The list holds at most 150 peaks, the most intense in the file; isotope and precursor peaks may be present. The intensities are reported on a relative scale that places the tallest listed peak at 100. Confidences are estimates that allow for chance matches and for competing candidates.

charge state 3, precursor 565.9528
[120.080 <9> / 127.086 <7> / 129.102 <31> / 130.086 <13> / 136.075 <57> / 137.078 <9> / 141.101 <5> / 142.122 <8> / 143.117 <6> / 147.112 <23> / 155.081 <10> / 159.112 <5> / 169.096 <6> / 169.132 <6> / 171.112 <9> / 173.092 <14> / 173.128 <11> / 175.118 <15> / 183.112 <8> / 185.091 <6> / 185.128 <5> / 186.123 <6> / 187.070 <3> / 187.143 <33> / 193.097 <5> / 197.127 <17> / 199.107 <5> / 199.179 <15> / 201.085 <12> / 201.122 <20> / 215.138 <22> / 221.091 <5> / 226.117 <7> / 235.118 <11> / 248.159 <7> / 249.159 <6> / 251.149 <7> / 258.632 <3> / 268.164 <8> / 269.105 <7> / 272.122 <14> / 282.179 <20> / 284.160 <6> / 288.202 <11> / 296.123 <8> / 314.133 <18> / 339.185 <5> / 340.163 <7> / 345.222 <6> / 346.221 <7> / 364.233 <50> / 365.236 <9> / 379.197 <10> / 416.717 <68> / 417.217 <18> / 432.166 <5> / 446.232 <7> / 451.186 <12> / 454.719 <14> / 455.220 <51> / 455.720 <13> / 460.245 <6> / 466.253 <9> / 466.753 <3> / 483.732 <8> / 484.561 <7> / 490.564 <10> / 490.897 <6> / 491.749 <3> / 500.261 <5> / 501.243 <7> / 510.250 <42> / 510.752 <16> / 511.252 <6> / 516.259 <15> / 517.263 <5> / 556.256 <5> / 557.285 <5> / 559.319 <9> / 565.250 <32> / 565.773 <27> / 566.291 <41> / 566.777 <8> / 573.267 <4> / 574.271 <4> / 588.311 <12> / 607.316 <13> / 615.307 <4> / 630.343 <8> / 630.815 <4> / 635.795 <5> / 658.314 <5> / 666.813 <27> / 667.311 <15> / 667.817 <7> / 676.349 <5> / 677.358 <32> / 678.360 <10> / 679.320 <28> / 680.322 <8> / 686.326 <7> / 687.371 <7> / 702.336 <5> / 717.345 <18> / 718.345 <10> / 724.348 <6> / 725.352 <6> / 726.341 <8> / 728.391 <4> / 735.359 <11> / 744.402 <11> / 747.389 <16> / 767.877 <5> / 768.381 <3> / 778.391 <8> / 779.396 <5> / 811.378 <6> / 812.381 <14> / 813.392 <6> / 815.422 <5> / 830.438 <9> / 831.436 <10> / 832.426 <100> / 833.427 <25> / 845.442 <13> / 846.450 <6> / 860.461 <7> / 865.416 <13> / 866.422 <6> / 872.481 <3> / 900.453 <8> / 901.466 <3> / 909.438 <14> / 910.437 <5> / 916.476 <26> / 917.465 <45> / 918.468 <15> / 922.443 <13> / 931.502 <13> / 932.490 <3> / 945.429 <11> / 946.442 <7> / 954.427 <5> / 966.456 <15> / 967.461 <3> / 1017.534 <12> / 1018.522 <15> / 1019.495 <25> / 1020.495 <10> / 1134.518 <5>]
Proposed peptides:
  ILHPTDPGSVYHMTK, near certain, 99%
Mods: none
Elemental formula: C76H118N20O22S
Calculated mass: 1694.8450 Da
Precursor mass error: -5.0 ppm
Share of listed intensity explained: 34%
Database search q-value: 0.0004
Measured neutral mass: 1694.837 Da
Stretches of unproven order: P4-T5
Fragment matches: 129.102 is y1-H2O, 130.086 is y1-NH3, 136.075 is immonium Y, 137.078 is immonium Y isotope, 147.112 is y1, 199.179 is a2, 248.159 is y2, 258.632 is y4 2+, 296.123 is internal-PTD-H2O, 314.133 is internal-PTD, 339.185 is b6 2+, 340.163 is y5 2+, 346.221 is b3-H2O, 364.233 is b3, 365.236 is b3 isotope, 379.197 is y3, 432.166 is internal-YHM, 490.564 is y13 3+, 490.897 is y13 3+ isotope, 500.261 is b10-H2O 2+, 501.243 is y9-H2O 2+, 510.250 is y9 2+, 510.752 is y9 2+ isotope, 511.252 is y9 2+ 2nd isotope, 516.259 is y4, 517.263 is y4 isotope, 666.813 is y12 2+, 667.311 is y12 2+ isotope, 667.817 is y12 2+ 2nd isotope, 677.358 is b6, 678.360 is b6 isotope, 679.320 is y5, 680.322 is y5 isotope, 726.341 is y13-H2O 2+, 778.391 is y6, 779.396 is y6 isotope, 831.436 is b8, 865.416 is y7, 866.422 is y7 isotope, 900.453 is b9-H2O, 922.443 is y8, 1017.534 is b10, 1019.495 is y9, 1020.495 is y9 isotope, 1134.518 is y10

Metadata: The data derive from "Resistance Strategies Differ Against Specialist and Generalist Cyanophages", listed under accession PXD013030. Experimental condition: organism: Synechococcus; treatment: cyanophage infection. For digestion, trypsin was used. Recorded with HCD fragmentation (instrument: Q Exactive).